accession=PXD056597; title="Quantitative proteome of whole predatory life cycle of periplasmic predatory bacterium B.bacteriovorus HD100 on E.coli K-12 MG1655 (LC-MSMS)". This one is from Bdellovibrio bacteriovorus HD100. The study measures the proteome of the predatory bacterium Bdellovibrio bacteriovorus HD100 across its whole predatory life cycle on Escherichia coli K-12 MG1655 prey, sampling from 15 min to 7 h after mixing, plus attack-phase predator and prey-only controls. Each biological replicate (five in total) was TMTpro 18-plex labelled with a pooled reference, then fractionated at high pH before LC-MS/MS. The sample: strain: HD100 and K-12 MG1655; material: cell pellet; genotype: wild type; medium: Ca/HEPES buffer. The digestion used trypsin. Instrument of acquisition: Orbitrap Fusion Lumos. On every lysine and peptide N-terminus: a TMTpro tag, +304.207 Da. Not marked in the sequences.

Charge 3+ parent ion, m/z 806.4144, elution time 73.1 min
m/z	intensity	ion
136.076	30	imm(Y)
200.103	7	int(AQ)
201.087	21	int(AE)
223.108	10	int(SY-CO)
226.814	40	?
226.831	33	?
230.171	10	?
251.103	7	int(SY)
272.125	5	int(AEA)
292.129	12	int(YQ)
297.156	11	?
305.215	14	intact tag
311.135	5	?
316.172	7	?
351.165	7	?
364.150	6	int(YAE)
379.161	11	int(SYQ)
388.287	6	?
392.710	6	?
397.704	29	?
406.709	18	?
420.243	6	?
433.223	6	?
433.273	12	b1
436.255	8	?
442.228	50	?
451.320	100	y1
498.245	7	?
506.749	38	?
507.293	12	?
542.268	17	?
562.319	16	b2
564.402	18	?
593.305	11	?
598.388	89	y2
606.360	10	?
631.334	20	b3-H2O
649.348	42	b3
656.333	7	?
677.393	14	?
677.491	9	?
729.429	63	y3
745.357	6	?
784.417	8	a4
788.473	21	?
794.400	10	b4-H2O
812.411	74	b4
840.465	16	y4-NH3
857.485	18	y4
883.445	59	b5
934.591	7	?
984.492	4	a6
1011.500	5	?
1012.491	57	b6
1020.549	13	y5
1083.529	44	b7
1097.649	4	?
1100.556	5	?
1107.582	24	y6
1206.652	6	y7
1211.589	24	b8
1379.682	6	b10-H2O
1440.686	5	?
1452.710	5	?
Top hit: QESYAEAQVSYQMFK - confident, 99%
Modifications: only the fixed ones | Intensity explained: 65% | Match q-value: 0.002 | Species: Bdellovibrio bacteriovorus | Precursor neutral mass: 2416.221 Da